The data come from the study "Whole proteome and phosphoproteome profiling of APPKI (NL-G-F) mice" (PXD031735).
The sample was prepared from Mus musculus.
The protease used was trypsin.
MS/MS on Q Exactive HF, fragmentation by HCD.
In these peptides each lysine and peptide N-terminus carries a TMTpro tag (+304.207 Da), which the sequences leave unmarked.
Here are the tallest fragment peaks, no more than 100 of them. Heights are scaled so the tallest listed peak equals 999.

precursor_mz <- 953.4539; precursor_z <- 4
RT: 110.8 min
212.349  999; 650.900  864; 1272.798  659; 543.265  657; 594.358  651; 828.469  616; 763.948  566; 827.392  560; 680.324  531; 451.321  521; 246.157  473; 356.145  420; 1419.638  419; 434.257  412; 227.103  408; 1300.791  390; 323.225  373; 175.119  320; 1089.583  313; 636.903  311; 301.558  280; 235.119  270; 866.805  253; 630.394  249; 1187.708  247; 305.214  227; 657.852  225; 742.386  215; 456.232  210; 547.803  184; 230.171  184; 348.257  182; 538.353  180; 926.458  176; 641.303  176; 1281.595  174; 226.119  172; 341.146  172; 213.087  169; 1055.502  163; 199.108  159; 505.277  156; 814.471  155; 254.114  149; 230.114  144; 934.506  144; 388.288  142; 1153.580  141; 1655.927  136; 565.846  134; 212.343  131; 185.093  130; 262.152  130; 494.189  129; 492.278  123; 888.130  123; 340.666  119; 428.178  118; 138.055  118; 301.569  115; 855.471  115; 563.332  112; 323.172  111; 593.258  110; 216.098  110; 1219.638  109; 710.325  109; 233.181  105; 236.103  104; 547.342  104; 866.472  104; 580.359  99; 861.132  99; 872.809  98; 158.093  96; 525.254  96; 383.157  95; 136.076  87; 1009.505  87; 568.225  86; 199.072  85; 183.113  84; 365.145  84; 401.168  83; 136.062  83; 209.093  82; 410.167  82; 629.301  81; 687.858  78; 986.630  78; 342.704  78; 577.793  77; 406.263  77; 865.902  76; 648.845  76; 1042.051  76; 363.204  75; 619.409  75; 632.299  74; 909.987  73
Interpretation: TRPTILGSGLPEEPDQSLS(ph)S(ph)PEEVFHSGHSR (confidence 0.75); or TRPTILGSGLPEEPDQS(ph)LSS(ph)PEEVFHSGHSR (confidence 0.20)
The doubt is over which residue is modified.
Protein: Early estrogen-induced gene 1 protein (Eeig1, Q78T81)
Fragment annotation (top candidate): 158.093 [y1-NH3], 175.119 [y1], 262.152 [y2], 305.214 [intact tag], 340.666 [y6 2+], 341.146 [internal PDQ], 356.145 [internal PEE], 406.263 [b1], 428.178 [internal PDQS], 456.232 [y4], 525.254 [y5-H2O], 543.265 [y5], 565.846 [b8 2+], 568.225 [internal PEEPD], 594.358 [b9 2+], 632.299 [y11-H2O 2+], 641.303 [y11 2+], 650.900 [b10 2+], 680.324 [y6], 763.948 [b12 2+], 827.392 [y7], 828.469 [b13 2+], 926.458 [y8], 934.506 [b15 2+], 986.630 [b6], 1042.051 [b17 2+], 1055.502 [y9], 1089.583 [b18-H2O 2+], 1187.708 [b9], 1272.798 [a10], 1281.595 [y11], 1300.791 [b10], 1655.927 [b13]